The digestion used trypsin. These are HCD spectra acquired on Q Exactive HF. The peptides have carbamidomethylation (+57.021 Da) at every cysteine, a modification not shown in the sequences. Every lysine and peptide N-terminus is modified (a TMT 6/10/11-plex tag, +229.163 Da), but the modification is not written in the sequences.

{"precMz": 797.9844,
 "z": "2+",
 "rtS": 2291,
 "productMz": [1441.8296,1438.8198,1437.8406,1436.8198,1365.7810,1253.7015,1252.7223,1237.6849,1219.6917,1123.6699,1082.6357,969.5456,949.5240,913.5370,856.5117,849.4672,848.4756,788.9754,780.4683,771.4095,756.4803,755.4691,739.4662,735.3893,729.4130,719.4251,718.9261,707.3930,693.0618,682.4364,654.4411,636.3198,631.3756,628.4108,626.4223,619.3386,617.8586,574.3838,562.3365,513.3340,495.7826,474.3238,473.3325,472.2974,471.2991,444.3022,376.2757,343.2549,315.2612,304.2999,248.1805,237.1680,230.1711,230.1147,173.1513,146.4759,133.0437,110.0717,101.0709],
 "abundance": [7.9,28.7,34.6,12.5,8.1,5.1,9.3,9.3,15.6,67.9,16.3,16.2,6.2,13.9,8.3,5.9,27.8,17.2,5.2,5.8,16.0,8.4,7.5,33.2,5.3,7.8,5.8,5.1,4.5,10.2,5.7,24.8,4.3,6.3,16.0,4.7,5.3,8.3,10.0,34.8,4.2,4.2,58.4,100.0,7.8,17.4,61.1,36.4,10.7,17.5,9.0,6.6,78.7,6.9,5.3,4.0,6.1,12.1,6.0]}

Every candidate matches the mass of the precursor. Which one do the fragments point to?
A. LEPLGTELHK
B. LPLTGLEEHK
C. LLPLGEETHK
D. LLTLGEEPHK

Option A: LEPLGTELHK. For the b and y ions, the match counts are 16 for A, 8 for B, 6 for C and 6 for D.

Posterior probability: 99%
Explained peaks: 472.2974 = b2; 230.1711 = whole tag; 1123.6699 = y8; 376.2757 = y1; 343.2549 = b1; 513.3340 = y2; 444.3022 = a2; 788.9754 = parent-H2O++; 1082.6357 = b8; 969.5456 = b7; 626.4223 = y3; 1219.6917 = b9; 913.5370 = y6; 110.0717 = H immonium; 315.2612 = a1; 682.4364 = b4; 562.3365 = y8++; 1252.7223 = y9; 755.4691 = y4; 856.5117 = y5; 739.4662 = b5; 654.4411 = a4; 617.8586 = y9-H2O++